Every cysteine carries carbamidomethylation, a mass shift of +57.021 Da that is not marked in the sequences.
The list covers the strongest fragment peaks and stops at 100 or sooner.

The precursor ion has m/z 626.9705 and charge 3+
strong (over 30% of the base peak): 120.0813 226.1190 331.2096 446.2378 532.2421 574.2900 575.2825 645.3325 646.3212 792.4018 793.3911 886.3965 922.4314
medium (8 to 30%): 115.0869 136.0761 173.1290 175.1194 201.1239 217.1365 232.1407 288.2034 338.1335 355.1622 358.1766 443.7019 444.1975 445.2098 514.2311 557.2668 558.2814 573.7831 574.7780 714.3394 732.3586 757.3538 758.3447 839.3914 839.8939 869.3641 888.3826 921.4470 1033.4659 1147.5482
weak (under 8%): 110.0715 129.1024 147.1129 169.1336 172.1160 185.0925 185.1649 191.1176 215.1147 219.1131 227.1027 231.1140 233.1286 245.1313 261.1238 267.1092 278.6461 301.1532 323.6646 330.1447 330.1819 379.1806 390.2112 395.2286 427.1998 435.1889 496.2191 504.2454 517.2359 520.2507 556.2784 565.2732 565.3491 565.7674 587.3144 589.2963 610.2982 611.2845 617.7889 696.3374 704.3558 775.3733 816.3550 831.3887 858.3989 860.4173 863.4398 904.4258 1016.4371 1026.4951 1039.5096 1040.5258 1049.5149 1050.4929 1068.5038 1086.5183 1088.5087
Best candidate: LSPPYSSPQEFAQ[+0.9840]DVGR
Certainty: near certain, 99%
Chemical formula: C83H123N21O29
Precursor mass error: +5.4 ppm
Explained intensity: 64%
Source protein: Transcription intermediary factor 1-beta (TRIM28, Q13263)
Residues: 751-767
Taxon: Homo sapiens
Measured neutral mass: 1877.890 Da
Residues the ladder does not order: L1-S2, Y5-S6
Peak identities: F immonium 120.0813, Y immonium 136.0761, a2 173.1290, y1 175.1194, int(SP) 185.0925, int(FA-CO) 191.1176, b2 201.1239, y2-NH3 215.1147, int(FA) 219.1131, int(PQ) 226.1190, y2 232.1407, int(PY-CO) 233.1286, int(PY) 261.1238, y6++ 323.6646, y3 331.2096, int(YSS) 338.1335, int(PQE) 355.1622, int(PPY) 358.1766, b4 395.2286, int(PYSS) 435.1889, int(SPPY) 445.2098, y4 446.2378, y9-NH3++ 517.2359, int(PPYSS) 532.2421, y5-H2O 557.2668, y10-H2O++ 565.2732, y10-NH3++ 565.7674, y5 575.2825, y11++ 617.7889, b6 645.3325, y6 646.3212, b7-H2O 714.3394, b7 732.3586, y7-H2O 775.3733, y7 793.3911, y15-NH3++ 831.3887, y15++ 839.8939, y8-H2O 904.4258, y8 922.4314, y9-NH3 1033.4659, y9 1050.4929, b10-H2O 1068.5038, b10 1086.5183, y10 1147.5482

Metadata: The biological source of the sample is Homo sapiens. Protease for the digest: trypsin. The fragmentation method was HCD.